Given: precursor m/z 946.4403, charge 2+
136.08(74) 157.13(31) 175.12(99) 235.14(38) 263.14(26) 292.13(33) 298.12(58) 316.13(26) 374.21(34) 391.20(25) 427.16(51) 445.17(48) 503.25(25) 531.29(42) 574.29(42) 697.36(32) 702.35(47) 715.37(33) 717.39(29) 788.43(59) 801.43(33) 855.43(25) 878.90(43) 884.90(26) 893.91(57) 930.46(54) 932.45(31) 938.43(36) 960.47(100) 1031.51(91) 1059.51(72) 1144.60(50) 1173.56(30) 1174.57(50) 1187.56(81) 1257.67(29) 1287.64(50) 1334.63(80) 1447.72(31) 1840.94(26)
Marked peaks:
  175.12 y1 +R
  374.21 y3 +AQ
  503.25 y4 +E
  574.29 y5 +A
  702.35 y6 +Q
  801.43 y7 +V
  930.46 y8 +E
  1059.51 y9 +E
  1187.56 y10 +Q
  1334.63 y11 +F
  1447.72 y12 +L
  316.13 b2 +EW
  445.17 b3 +E
  298.12 b2-H2O
  427.16 b3-H2O
Possible peptides:
#1 EWELFQEEVQAEAQR [0.99]
Mass error: -4.6 ppm; Intensity explained: 42%; Bond coverage: 12 of 14; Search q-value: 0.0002; Precursor neutral mass: 1890.866 Da; Residues whose order the peaks leave open: E1-W2, A13-Q14

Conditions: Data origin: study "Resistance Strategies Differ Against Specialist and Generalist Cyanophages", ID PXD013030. Experimental condition: organism: Synechococcus; treatment: uninfected. Enzymatic digestion was performed using trypsin. Spectra were acquired by HCD fragmentation; the instrument was Q Exactive.